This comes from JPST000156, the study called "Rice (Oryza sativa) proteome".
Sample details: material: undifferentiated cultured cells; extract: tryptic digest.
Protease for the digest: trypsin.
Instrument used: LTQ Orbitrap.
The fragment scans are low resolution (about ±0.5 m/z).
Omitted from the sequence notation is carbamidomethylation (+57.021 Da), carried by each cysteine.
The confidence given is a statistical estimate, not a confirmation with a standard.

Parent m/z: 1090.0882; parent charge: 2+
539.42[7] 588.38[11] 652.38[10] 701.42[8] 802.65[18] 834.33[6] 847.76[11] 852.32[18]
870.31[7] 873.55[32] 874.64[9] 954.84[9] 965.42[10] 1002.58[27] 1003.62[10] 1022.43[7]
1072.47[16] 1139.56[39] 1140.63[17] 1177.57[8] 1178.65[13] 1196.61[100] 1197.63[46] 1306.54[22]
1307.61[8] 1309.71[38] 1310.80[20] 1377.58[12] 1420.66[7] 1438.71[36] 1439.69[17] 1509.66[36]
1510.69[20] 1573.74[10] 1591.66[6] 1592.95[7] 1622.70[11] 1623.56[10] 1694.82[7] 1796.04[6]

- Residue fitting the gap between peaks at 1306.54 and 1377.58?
  Between the peaks lies a gap of 71.04, matching alanine (A), for which the residue mass is 71.04.

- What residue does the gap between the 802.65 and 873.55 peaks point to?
  The distance between the peaks is 70.90, which fits the residue mass of alanine (A), 71.04.

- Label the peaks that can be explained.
  588.38 is y5 | 701.42 is y6 +I | 802.65 is y7 +T | 873.55 is y8 +A | 1002.58 is y9 +E | 1139.56 is y10 +H | 1196.61 is y11 +G | 1309.71 is y12 +L | 1438.71 is y13 +E | 1509.66 is y14 +A | 1622.70 is y15 +L | 847.76 is y16++ +A | 954.84 is y18++ +LT | 870.31 is b9 | 1177.57 is b12 +LGH | 1306.54 is b13 +E | 1377.58 is b14 +A | 1591.66 is b16 +TI | 1178.65 is y11-H2O | 1420.66 is y13-H2O | 539.42 is b6-H2O | 652.38 is b7-H2O | 852.32 is b9-H2O | 965.42 is b10-H2O | 1022.43 is b11-H2O | 1573.74 is b16-H2O | 874.64 is y8 M+1 | 1003.62 is y9 M+1 | 1140.63 is y10 M+1 | 1197.63 is y11 M+1 | 1307.61 is b13 M+1 | 1310.80 is y12 M+1 | 1439.69 is y13 M+1 | 1510.69 is y14 M+1 | 1623.56 is y15 M+1

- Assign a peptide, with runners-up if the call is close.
  1. GTLLTALAELGHEATINEAVR: 99%

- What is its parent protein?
  Aminopeptidase M1-A (Os02g0218200, Q6Z6L4), residues 666 to 686.

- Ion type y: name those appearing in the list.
  y5, y6, y7, y8, y9, y10, y11, y12, y13, y14, y15, y16 and y18.